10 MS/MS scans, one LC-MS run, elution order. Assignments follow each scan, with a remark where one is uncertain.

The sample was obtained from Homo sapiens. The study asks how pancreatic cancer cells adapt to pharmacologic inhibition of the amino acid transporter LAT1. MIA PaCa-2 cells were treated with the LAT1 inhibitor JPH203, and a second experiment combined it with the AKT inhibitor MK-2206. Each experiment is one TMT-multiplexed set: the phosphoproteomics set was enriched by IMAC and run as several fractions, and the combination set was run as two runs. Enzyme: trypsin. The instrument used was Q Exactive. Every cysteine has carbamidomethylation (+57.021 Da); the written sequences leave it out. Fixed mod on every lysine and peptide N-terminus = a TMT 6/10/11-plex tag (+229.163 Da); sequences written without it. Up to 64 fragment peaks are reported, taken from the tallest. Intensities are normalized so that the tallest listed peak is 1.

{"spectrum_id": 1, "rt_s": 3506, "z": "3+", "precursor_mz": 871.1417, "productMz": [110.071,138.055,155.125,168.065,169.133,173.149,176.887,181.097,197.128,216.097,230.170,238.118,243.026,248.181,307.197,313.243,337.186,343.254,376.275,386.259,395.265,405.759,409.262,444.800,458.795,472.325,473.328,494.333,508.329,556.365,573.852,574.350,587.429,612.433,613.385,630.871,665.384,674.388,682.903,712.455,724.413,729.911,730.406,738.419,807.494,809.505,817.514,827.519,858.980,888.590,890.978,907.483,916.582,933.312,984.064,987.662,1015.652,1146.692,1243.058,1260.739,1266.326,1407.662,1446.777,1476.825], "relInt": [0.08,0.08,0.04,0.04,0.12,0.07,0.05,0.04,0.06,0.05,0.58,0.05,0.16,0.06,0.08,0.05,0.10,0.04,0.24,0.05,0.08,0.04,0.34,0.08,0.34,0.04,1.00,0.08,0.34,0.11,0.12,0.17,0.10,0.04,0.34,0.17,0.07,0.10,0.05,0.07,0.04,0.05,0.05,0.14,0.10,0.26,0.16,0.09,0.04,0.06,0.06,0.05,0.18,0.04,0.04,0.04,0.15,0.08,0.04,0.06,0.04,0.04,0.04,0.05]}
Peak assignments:
mz,ion
376.275,y1
473.328,y2
907.483,y6
587.429,b1
817.514,b3
409.262,b3++
916.582,b4
458.795,b4++
1015.652,b5
508.329,b5++
1146.692,b6
573.852,b6++
1260.739,b7
630.871,b7++
674.388,b8++
738.419,b9++
556.365,y3-H3PO4
613.385,y4-H3PO4
307.197,y4-H3PO4++
712.455,y5-H3PO4
809.505,y6-H3PO4
665.384,b8-H2O++
729.911,b9-NH3++
888.590,a4
987.662,a5
169.133,internal PV-CO
197.128,internal PV
216.097,internal SQ
230.170,cleaved tag
730.406,b9-NH3++ isotope
Candidates:
* KTEVVMNSQQTPVGT(ph)PK	confident, 99%
Modified residues: phosphorylation on T15
Monoisotopic mass: 2610.4061 Da
Error: -1.1 ppm
Taxon: Homo sapiens
Residues the ladder does not order: T2-E3, Q10-T11, P12-T15

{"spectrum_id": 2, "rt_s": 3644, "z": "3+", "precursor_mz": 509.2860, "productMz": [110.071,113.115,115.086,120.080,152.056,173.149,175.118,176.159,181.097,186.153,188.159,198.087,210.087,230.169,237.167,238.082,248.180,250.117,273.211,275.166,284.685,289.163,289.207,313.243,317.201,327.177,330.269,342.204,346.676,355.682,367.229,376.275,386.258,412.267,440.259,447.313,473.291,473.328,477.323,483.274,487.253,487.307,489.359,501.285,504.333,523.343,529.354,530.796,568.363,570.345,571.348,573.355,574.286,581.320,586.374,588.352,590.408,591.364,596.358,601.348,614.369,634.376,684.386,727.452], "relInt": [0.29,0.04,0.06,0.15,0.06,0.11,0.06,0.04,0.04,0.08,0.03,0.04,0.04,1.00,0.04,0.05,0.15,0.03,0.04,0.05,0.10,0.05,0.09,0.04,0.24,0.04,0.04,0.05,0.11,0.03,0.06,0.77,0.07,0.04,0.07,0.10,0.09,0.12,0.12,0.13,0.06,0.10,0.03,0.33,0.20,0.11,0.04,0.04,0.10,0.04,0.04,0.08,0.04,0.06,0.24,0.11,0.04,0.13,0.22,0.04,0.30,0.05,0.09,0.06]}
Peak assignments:
mz,ion
376.275,y1
447.313,y2
504.333,y3
317.201,b1
501.285,b3
614.369,b4
727.452,b5
487.307,y3-NH3
573.355,y4-H3PO4
483.274,b3-H2O
596.358,b4-H2O
289.207,a1
386.258,a2
473.291,a3
586.374,a4
230.169,cleaved tag
Candidates:
* SPSLLQS(ph)GAK	confident, 99%
Modified residues: phosphorylation on S7
Monoisotopic mass: 1524.8319 Da
Error: +2.8 ppm
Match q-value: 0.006
Taxon: Homo sapiens
Residues the ladder does not order: P2-S3, Q6-S7

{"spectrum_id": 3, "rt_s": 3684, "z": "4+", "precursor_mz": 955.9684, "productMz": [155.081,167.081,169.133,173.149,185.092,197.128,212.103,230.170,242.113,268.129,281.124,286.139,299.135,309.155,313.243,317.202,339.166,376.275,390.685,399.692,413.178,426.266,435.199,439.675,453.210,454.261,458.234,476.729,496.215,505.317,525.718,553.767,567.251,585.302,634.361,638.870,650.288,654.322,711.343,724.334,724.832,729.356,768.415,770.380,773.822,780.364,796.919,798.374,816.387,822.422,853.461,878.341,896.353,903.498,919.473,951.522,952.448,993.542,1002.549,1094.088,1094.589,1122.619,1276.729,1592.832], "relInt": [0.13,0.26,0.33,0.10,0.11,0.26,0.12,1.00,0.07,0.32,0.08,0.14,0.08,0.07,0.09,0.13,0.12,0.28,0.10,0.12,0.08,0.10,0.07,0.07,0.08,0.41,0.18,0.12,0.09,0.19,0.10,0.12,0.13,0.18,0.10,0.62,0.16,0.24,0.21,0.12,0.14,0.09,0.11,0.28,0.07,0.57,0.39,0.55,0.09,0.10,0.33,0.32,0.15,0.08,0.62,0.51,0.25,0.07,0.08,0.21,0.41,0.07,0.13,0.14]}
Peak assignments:
mz,ion
376.275,y1
505.317,y2
634.361,y3
822.422,y5
919.473,y6
1276.729,y7
638.870,y7++
768.415,y10++
1592.832,y11
796.919,y11++
853.461,y12++
951.522,y14++
1094.088,y17++
317.202,b1
454.261,b2
585.302,b3
729.356,b5
896.353,b6
525.718,b8++
654.322,b4-H2O
711.343,b5-H2O
798.374,b6-H3PO4
878.341,b6-H2O
399.692,b6-H3PO4++
439.675,b6-H2O++
952.448,b8-H3PO4
476.729,b8-H3PO4++
553.767,b10-H3PO4++
426.266,a2
155.081,internal PG
167.081,internal PS-H2O
169.133,internal PV-CO
185.092,internal PS
197.128,internal PV
212.103,internal GPG
268.129,internal PST-H2O
286.139,internal PST
299.135,internal PGGS
309.155,internal PGPG
413.178,internal PGGSN
453.210,internal PGPGGS
230.170,cleaved tag
1094.589,y17++ isotope
Candidates:
* SHMSGS(ph)PGPGGSNTAPSTPVIGGSDKPGMEEK	leaning, 80%
* SHMS(ph)GSPGPGGSNTAPSTPVIGGSDKPGMEEK	doubtful, 20%
Taxon: Homo sapiens

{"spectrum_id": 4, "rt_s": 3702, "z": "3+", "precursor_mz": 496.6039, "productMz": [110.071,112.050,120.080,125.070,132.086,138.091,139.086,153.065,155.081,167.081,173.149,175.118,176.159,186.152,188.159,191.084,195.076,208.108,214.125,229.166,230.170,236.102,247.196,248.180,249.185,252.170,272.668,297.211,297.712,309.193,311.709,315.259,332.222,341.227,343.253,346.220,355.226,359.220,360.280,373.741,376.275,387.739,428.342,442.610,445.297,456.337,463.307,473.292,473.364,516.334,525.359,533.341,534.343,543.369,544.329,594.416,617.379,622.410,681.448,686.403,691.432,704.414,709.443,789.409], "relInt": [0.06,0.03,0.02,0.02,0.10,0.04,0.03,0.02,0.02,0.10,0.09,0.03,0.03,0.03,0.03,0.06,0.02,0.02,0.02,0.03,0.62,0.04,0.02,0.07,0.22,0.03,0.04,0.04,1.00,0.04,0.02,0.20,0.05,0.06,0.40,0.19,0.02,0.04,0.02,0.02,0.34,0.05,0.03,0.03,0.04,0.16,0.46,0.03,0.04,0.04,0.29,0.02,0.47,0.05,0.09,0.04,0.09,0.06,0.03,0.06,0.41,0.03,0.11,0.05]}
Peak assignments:
mz,ion
376.275,y1
463.307,y2
534.343,y3
343.253,b1
456.337,b2
445.297,y2-H2O
516.334,y3-H2O
617.379,y4-CH4SO
704.414,y5-CH4SO
525.359,b3-H3PO4
622.410,b4-H3PO4
709.443,b5-H3PO4
789.409,b5-H2O
315.259,a1
428.342,a2
230.170,cleaved tag
Candidates:
* ILS(ph)PSM(ox)ASK	fairly confident, 95%
Modified residues: phosphorylation on S3 and oxidation on M6
Monoisotopic mass: 1486.7872 Da
Error: +1.8 ppm
Taxon: Homo sapiens
Residues the ladder does not order: S3-M6

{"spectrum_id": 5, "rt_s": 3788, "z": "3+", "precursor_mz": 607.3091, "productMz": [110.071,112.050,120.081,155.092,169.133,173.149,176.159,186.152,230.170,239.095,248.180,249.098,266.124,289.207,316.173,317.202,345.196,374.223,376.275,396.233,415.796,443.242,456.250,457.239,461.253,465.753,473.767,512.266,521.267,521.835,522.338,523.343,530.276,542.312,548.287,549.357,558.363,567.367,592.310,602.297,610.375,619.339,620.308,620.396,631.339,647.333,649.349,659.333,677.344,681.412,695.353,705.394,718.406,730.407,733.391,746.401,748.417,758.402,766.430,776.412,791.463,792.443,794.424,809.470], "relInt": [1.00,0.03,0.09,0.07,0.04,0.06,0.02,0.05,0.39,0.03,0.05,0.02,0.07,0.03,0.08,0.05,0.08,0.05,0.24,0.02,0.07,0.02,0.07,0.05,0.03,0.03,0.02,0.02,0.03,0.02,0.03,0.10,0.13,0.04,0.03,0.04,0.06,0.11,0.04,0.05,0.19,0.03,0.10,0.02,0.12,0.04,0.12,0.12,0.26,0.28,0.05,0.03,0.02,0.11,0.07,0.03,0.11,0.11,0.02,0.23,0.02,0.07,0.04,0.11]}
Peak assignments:
mz,ion
376.275,y1
523.343,y2
610.375,y3
681.412,y4
809.470,y5
473.767,y6++
317.202,b1
374.223,b2
461.253,b3
791.463,y5-H2O
792.443,y5-NH3
396.233,y5-H2O++
443.242,b3-H2O
530.276,b4-H3PO4
677.344,b5-H3PO4
776.412,b6-H3PO4
457.239,b7-H3PO4++
521.267,b8-H3PO4++
289.207,a1
266.124,internal HQ
110.071,imm H
120.081,imm F
230.170,cleaved tag
Candidates:
* SGSS(ph)FVHQASFK	fairly confident, 95%
Modified residues: phosphorylation on S4
Monoisotopic mass: 1818.9071 Da
Error: -0.9 ppm
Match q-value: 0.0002
Taxon: Homo sapiens
Residues the ladder does not order: S4-V6

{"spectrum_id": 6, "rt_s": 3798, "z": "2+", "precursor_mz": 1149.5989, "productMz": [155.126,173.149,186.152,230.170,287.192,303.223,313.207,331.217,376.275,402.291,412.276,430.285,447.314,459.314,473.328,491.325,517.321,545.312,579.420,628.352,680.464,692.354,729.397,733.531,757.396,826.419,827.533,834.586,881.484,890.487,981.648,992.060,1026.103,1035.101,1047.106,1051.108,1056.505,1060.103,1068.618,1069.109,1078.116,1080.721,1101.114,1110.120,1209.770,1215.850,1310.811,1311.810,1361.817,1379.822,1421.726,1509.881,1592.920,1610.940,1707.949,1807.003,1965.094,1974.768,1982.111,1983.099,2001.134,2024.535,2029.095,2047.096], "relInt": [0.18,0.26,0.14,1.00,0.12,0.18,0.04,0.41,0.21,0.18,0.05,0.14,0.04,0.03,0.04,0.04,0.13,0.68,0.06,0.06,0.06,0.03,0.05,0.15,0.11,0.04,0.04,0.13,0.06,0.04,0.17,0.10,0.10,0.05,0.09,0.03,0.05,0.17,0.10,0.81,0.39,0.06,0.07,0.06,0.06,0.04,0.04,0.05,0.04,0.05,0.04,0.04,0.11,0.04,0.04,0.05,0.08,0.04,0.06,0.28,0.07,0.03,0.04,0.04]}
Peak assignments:
mz,ion
376.275,y1
733.531,y2
834.586,y3
981.648,y4
1080.721,y5
1209.770,y6
1310.811,y7
331.217,b1
430.285,b2
545.312,b3
692.354,b4
1379.822,y8-H3PO4
412.276,b2-H2O
628.352,b4-CH4SO
757.396,b5-CH4SO
303.223,a1
402.291,a2
517.321,a3
230.170,cleaved tag
1311.810,y7 isotope
Candidates:
* TVDM(ox)ES(ph)TEVFTKK	fairly confident, 95%
Modified residues: oxidation on M4 and phosphorylation on S6
Monoisotopic mass: 2297.1835 Da
Error: -0.1 ppm
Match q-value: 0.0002
Taxon: Bos taurus
Residues the ladder does not order: E5-S6

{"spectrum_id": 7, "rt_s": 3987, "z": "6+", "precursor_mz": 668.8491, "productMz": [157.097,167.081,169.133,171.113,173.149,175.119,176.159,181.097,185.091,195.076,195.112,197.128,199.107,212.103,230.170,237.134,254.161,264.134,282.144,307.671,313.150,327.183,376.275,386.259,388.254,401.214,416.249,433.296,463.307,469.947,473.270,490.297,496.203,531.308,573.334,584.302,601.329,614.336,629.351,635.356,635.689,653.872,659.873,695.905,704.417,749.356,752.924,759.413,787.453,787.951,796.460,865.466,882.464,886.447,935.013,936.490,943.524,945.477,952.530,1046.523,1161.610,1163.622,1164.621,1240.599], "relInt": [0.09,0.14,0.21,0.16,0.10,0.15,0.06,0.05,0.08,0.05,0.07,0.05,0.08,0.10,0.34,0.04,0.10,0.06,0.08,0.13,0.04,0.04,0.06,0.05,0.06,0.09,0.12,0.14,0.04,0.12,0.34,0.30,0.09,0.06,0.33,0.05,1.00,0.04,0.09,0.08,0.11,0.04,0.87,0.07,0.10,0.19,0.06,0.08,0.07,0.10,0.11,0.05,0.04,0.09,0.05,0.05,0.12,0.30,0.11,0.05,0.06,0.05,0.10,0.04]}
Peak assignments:
mz,ion
175.119,y1
401.214,y3
614.336,y5
307.671,y5++
704.417,y10++
469.947,y10+++
416.249,b1
473.270,b2
601.329,b3
882.464,b6
936.490,y8-NH3
695.905,y10-NH3++
787.453,y12-H3PO4++
943.524,y15-H3PO4++
584.302,b3-NH3
388.254,a1
573.334,a3
264.134,internal PPS-H2O
282.144,internal PPS
313.150,internal PNT
496.203,internal PPDAD
230.170,cleaved tag
787.951,y12-H3PO4++ isotope
Candidates:
* WGQPPSPTPVPRPPDADPNTPS(ph)PKPLEGRPER	tentative, 40%
* WGQPPSPTPVPRPPDADPNT(ph)PSPKPLEGRPER	doubtful, 25%
* WGQPPSPT(ph)PVPRPPDADPNTPSPKPLEGRPER	doubtful, 25%
Taxon: Homo sapiens

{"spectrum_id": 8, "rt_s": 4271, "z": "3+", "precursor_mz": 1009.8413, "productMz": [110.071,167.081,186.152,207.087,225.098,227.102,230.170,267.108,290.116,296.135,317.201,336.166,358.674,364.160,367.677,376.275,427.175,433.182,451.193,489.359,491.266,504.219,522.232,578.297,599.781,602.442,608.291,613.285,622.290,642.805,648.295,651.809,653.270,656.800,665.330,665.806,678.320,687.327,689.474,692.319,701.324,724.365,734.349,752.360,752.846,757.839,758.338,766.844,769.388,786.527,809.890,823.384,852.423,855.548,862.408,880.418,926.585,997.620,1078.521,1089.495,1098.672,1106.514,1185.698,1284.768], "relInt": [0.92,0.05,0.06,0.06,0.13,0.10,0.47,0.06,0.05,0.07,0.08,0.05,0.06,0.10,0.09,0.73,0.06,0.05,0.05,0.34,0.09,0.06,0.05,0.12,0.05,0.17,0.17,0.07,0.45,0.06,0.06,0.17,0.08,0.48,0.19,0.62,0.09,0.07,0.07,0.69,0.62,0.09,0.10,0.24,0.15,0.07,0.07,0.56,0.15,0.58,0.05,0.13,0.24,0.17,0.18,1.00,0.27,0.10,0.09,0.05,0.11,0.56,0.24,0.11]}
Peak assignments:
mz,ion
376.275,y1
489.359,y2
602.442,y3
689.474,y4
786.527,y5
317.201,b1
491.266,b3
578.297,b4
665.330,b5
752.360,b6
880.418,b7
1106.514,b9
622.290,b10++
665.806,b11++
701.324,b12++
766.844,b13++
823.384,b14++
855.548,y6-H3PO4
926.585,y7-H3PO4
997.620,y8-H3PO4
1098.672,y9-H3PO4
1185.698,y10-H3PO4
1284.768,y11-H3PO4
734.349,b6-H2O
862.408,b7-H2O
1089.495,b9-NH3
613.285,b10-H2O++
656.800,b11-H2O++
692.319,b12-H2O++
757.839,b13-H2O++
758.338,b13-NH3++
724.365,a6
852.423,a7
1078.521,a9
207.087,internal HS-H2O
225.098,internal HS
227.102,internal PE
267.108,internal EH
290.116,internal SAM
296.135,internal HSA
364.160,internal PEH
427.175,internal HSAM
451.193,internal PEHS
522.232,internal PEHSA
653.270,internal PEHSAM
110.071,imm H
230.170,cleaved tag
Candidates:
* SSSSSSQPEHSAMLVSTAAS(ph)PSLIK	confident, 99%
Modified residues: phosphorylation on S20
Monoisotopic mass: 3026.5037 Da
Error: -0.5 ppm
Taxon: Homo sapiens
Residues the ladder does not order: P8-E9, V15-S20

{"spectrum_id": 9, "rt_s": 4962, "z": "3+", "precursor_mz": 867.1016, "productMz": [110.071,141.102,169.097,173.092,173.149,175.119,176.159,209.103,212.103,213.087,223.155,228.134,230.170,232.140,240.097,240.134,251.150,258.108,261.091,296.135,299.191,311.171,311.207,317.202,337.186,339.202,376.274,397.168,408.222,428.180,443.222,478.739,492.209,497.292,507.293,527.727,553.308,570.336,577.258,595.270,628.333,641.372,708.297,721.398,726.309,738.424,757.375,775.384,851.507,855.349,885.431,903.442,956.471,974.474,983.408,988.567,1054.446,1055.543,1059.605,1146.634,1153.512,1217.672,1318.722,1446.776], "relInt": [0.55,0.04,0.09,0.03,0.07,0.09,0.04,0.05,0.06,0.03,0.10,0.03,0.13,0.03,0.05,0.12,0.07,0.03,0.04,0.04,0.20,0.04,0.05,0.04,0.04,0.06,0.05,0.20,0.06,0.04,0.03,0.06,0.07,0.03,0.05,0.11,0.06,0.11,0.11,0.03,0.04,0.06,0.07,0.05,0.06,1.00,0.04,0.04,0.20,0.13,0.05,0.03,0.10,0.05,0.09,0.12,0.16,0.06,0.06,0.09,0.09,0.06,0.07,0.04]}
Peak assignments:
mz,ion
175.119,y1
232.140,y2
570.336,y6
641.372,y7
738.424,y8
851.507,y9
988.567,y10
1059.605,y11
1146.634,y12
1217.672,y13
1318.722,y14
1446.776,y15
397.168,b1
595.270,b3
726.309,b4
855.349,b5
983.408,b6
1054.446,b7
1153.512,b8
553.308,y6-NH3
721.398,y8-NH3
497.292,b3-H3PO4
577.258,b3-H2O
628.333,b4-H3PO4
708.297,b4-H2O
757.375,b5-H3PO4
885.431,b6-H3PO4
956.471,b7-H3PO4
1055.543,b8-H3PO4
141.102,internal PA-CO
169.097,internal PA
173.092,internal TA
209.103,internal AH
223.155,internal HL-CO
228.134,internal VQ
240.097,internal EQ-H2O
240.134,internal APA
251.150,internal HL
258.108,internal EQ
261.091,internal ME
296.135,internal SAH
311.171,internal APAA
337.186,internal PAPA
339.202,internal PAAV
408.222,internal PAPAA
507.293,internal PAPAAV
110.071,imm H
230.170,cleaved tag
Candidates:
* S(ph)PTMEQAVQTASAHLPAPAAVGR	confident, 99%
Modified residues: phosphorylation on S1
Monoisotopic mass: 2598.2828 Da
Error: +0.1 ppm
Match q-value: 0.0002
Taxon: Homo sapiens
Residues the ladder does not order: P2-T3, P18-V21

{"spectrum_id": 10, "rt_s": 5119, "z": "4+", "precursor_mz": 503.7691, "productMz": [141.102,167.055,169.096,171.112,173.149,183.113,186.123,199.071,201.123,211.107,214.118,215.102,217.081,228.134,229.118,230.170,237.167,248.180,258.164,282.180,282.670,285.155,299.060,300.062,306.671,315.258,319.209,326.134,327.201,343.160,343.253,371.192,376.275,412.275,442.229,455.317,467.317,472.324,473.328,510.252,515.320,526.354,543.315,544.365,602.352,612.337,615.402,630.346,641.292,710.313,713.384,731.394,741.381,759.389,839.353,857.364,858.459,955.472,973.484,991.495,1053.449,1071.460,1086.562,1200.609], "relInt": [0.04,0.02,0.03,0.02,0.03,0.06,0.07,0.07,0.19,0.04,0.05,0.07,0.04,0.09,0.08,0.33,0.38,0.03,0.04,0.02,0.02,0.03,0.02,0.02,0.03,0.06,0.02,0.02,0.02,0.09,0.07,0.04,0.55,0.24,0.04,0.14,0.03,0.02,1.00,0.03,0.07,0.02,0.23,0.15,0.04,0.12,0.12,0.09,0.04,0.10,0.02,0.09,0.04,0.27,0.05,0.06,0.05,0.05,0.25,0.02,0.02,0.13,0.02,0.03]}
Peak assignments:
mz,ion
376.275,y1
473.328,y2
237.167,y2++
544.365,y3
615.402,y4
343.253,b1
510.252,b2
641.292,b3
857.364,b5
1071.460,b7
455.317,y2-H2O
526.354,y3-H2O
412.275,b2-H3PO4
543.315,b3-H3PO4
630.346,b4-H3PO4
710.313,b4-H2O
759.389,b5-H3PO4
839.353,b5-H2O
858.459,b6-H3PO4
973.484,b7-H3PO4
1053.449,b7-H2O
1086.562,b8-H3PO4
1200.609,b9-H3PO4
315.258,a1
141.102,internal AP-CO
169.096,internal AP
171.112,internal VA
186.123,internal NV-CO
199.071,internal SE-H2O
201.123,internal EV-CO
211.107,internal EV-H2O
214.118,internal NV
215.102,internal VD
217.081,internal SE
228.134,internal LN
229.118,internal EV
285.155,internal NVA
327.201,internal LNV
343.160,internal DLN
442.229,internal VDLN
230.170,cleaved tag
Candidates:
* IS(ph)MSEVDLNVAAPK	confident, 99%
Modified residues: phosphorylation on S2
Monoisotopic mass: 2011.0467 Da
Error: +0.3 ppm
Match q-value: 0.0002
Taxon: Homo sapiens
Residues the ladder does not order: S4-E5, V6-D7, L8-V10